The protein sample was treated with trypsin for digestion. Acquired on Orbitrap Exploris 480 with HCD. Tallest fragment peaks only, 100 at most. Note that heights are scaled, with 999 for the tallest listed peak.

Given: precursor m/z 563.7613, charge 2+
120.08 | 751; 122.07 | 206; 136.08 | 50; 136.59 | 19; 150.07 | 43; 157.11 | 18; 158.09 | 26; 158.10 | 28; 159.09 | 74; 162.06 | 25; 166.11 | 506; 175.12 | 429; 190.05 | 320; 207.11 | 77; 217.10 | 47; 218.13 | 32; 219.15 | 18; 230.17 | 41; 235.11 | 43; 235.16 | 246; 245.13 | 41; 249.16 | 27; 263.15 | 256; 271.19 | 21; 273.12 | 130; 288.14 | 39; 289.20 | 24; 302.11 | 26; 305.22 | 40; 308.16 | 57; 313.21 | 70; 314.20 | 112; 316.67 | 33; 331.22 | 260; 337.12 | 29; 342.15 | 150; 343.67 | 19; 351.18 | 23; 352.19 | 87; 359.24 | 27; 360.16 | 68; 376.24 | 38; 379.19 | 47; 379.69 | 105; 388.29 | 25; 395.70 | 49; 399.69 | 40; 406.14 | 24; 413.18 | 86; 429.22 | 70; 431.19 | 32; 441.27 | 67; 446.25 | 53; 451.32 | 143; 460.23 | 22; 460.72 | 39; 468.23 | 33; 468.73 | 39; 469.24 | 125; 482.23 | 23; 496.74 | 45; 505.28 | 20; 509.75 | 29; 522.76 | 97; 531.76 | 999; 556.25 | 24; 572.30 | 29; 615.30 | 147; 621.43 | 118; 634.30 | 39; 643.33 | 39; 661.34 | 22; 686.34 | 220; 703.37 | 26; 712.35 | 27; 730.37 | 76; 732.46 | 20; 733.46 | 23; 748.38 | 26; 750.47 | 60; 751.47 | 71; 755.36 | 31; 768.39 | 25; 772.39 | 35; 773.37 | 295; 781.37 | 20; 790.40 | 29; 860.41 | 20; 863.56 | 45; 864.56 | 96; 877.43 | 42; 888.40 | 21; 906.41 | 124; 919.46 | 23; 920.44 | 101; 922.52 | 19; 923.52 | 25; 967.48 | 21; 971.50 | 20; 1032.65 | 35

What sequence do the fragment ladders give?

The precursor has m/z 563.7613 and charge 2+, which gives a neutral mass of 1125.508 Da.

y fragments, read from the C-terminus, starting with one water and one proton (19.018):
y1 175.12: +156.10 = R
y2 331.22: +156.10 = R
y3 446.25: +115.03 = D
y5 703.37: +257.12 = maybe A + W, or E + Q; order not shown
y6 790.40: +87.03 = S
MH+ minus the last y ion: 336.12 = a stretch that the mass alone does not identify

b series, N-terminal residue first, counted from a proton (1.007):
b1 190.05: +189.04 = M(+15.99) with the terminal +42.01
b2 337.12: +147.07 = F

Combined: [+42.0106]-M[+15.9949]FS(257.12 Da)DRR. These steps give only the mass of each gap.

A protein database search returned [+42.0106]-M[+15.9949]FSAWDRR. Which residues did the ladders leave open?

257.12 Da is AW, whose residues add up to 257.116.
The peptide's calculated mass is 1125.503 Da.

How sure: very high
Assignments: [(531.76, "prec-CH4SO++"), (120.08, "immonium F"), (175.12, "y1"), (190.05, "b1"), (773.37, "y6-NH3"), (331.22, "y2"), (686.34, "y5-NH3"), (615.30, "y4-NH3"), (273.12, "b2-CH4SO"), (469.24, "y7++"), (314.20, "y2-NH3"), (920.44, "y7-NH3"), (352.19, "y5++"), (159.09, "immonium W"), (313.21, "y2-H2O"), (429.22, "y3-NH3"), (360.16, "b3-CH4SO"), (308.16, "y4-NH3++"), (446.25, "y3"), (395.70, "y6++"), (460.72, "y7-NH3++"), (772.39, "y6-H2O"), (316.67, "y4++"), (431.19, "b4-CH4SO"), (790.40, "y6"), (337.12, "b2"), (158.09, "y1-NH3"), (703.37, "y5"), (162.06, "a1"), (406.14, "b3-H2O"), (919.46, "y7-H2O"), (460.23, "y7-H2O++"), (888.40, "b7-CH4SO"), (343.67, "y5-NH3++"), (157.11, "y1-H2O")]